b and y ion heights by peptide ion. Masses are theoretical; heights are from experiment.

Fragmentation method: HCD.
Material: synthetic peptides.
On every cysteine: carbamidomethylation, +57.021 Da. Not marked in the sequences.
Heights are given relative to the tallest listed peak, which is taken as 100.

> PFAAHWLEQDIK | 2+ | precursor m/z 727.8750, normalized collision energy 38
147.113 [100][y1]  245.128 [81][b2]  260.197 [71][y2]  316.166 [89][b3]  375.224 [8][y3]
387.203 [30][b4]  503.282 [12][y4]  524.262 [60][b5]  534.777 [7][y8^2]  598.280 [8][b10^2]
632.325 [13][y5]  710.341 [44][b6]  745.409 [33][y6]  823.425 [24][b7]  931.488 [46][y7]
952.468 [13][b8]  1068.547 [27][y8]  1195.553 [24][b10]

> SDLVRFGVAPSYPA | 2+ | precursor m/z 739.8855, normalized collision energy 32
187.108 [100][y2]  203.066 [2][b2]  316.150 [2][b3]  350.171 [7][y3]  437.743 [1][b8^2]
473.261 [1][b9^2]  534.256 [6][y5]  571.320 [3][b5]  605.293 [2][y6]  718.388 [2][b6]
775.410 [3][b7]  874.478 [11][b8]  945.515 [29][b9]  1064.552 [2][y10]  1129.600 [14][b11]
1292.663 [30][b12]

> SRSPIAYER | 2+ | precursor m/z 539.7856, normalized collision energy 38
175.119 [92][y1]  244.140 [34][b2]  271.158 [1][b5^2]  304.162 [8][y2]  306.677 [3][b6^2]
331.172 [20][b3]  374.703 [17][y6^2]  418.219 [3][y7^2]  428.225 [1][b4]  467.225 [16][y3]
496.270 [6][y8^2]  538.262 [56][y4]  541.309 [23][b5]  612.346 [63][b6]  651.346 [25][y5]
748.399 [100][y6]  775.410 [30][b7]  835.431 [93][y7]  904.452 [34][b8]

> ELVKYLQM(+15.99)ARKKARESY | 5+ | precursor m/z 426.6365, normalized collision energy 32
182.081 [89][y1]  243.134 [6][b2]  269.113 [6][y2]  346.533 [2][y8^3]  377.198 [6][y6^2]
419.224 [8][y10^3]  441.246 [5][y7^2]  461.910 [41][y11^3]  499.605 [60][y12^3]  519.296 [13][y8^2]
546.792 [9][b9^2]  553.959 [92][y13^3]  554.815 [32][y9^2]  596.658 [58][y14^3]  625.294 [25][y5]
628.332 [46][y10^2]  629.680 [4][y15^3]  667.375 [8][y16^3]  692.362 [100][y11^2]  748.904 [46][y12^2]
753.389 [8][y6]  830.435 [14][y13^2]  881.484 [4][y7]

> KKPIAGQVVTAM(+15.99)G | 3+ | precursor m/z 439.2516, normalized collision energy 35
129.102 [100][b2^2]  223.075 [41][y2]  257.197 [13][b2]  269.689 [1][b5^2]  294.112 [8][y3]
298.200 [9][b6^2]  362.229 [11][b7^2]  395.159 [3][y4]  411.763 [35][b8^2]  461.298 [14][b9^2]
467.334 [5][b4]  494.228 [2][y5]  511.821 [15][b10^2]  538.371 [9][b5]  547.340 [15][b11^2]
594.326 [3][y12^2]  595.393 [4][b6]  723.451 [14][b7]  822.520 [10][b8]  921.588 [3][b9]

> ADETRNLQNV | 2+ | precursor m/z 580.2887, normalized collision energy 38
118.086 [22][y1]  187.071 [66][b2]  232.129 [44][y2]  316.114 [10][b3]  344.156 [5][b6^2]
360.188 [2][y3]  400.698 [7][b7^2]  417.162 [5][b4]  573.263 [37][b5]  687.306 [100][b6]
800.390 [74][b7]  844.464 [21][y7]  928.448 [98][b8]  973.506 [23][y8]  1042.491 [25][b9]
1088.533 [7][y9]